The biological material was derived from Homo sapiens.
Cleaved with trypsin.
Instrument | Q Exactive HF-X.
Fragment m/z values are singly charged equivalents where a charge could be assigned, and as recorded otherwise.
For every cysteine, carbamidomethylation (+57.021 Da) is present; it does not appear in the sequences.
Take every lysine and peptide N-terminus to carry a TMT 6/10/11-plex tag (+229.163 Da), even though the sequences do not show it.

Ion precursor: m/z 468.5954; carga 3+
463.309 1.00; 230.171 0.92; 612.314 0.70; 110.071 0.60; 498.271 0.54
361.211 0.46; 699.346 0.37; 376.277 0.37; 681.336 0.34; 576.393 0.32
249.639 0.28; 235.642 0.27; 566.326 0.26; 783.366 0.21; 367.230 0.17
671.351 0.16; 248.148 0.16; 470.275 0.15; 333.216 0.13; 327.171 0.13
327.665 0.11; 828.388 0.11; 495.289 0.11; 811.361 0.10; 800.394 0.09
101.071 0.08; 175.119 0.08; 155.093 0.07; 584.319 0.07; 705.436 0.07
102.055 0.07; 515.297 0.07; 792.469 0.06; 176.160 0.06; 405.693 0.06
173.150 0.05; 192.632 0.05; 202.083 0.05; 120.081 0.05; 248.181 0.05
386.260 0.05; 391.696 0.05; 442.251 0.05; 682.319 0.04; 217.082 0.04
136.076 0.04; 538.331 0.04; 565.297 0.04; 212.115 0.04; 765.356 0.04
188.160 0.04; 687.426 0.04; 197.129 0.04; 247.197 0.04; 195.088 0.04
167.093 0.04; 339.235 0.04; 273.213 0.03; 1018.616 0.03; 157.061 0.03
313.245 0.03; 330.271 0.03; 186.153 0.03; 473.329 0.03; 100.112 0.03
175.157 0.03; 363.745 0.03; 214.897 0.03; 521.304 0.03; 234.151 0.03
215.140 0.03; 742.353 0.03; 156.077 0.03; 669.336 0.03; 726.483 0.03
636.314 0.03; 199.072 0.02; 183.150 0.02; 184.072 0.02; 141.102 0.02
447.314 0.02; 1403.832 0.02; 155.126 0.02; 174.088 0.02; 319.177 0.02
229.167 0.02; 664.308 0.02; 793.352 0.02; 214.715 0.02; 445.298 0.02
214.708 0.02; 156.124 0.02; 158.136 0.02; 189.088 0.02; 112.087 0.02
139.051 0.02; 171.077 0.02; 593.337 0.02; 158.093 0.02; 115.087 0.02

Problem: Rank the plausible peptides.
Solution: MHNSEISK, probability 0.99

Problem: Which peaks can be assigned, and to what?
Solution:
m/z 376.277: y_1
m/z 463.309: y_2
m/z 576.393: y_3
m/z 705.436: y_4
m/z 792.469: y_5
m/z 361.211: b_1
m/z 498.271: b_2
m/z 249.639: b_2++
m/z 612.314: b_3
m/z 699.346: b_4
m/z 828.388: b_5
m/z 445.298: y_2-H2O
m/z 687.426: y_4-H2O
m/z 681.336: b_4-H2O
m/z 682.319: b_4-NH3
m/z 811.361: b_5-NH3
m/z 405.693: b_5-H2O++
m/z 333.216: a_1
m/z 470.275: a_2
m/z 584.319: a_3
m/z 671.351: a_4
m/z 800.394: a_5
m/z 174.088: internal NS-CO
m/z 184.072: internal NS-H2O
m/z 189.088: internal SE-CO
m/z 199.072: internal SE-H2O
m/z 202.083: internal NS
m/z 217.082: internal SE
m/z 102.055: immonium E
m/z 110.071: immonium H
m/z 230.171: whole tag